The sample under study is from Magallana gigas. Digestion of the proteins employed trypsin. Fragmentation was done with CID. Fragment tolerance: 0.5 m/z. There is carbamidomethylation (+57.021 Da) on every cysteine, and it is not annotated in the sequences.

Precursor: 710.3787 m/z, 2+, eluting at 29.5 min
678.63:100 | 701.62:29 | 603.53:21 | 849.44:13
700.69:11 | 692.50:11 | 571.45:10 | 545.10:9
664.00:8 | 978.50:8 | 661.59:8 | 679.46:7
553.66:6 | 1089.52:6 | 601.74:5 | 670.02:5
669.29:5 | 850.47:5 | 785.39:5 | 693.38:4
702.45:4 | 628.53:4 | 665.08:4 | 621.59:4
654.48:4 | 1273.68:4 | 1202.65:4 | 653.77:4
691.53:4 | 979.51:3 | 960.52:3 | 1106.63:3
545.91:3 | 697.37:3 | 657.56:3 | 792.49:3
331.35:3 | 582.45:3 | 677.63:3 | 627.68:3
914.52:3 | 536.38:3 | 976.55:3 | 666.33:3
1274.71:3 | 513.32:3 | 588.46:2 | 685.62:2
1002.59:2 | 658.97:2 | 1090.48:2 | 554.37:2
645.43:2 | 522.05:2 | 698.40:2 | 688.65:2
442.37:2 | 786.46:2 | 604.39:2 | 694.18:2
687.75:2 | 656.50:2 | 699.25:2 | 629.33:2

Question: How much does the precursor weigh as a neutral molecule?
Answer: With 1.00728 as the proton mass, (m/z − 1.00728) × 2 = 1418.743 Da.

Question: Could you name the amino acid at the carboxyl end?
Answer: Lysine, symbol K.

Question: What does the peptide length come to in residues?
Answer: A total of 13 residues.

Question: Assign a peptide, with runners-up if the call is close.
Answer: LTVQEGGM(ox)KELAK
ID confidence: secure, 99%
Lower-ranked matches: none

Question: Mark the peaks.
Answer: y3 331.35, y5 588.46, y7 792.49, y8 849.44, y9 978.50, y10 1106.63, y11(2+) 603.53, b11 1202.65, b12 1273.68, b5-NH3 554.37, b5 or y5-NH3 571.45, precursor-H2O(2+) 701.62, y8 isotope 850.47, y9 isotope 979.51, b12 isotope 1274.71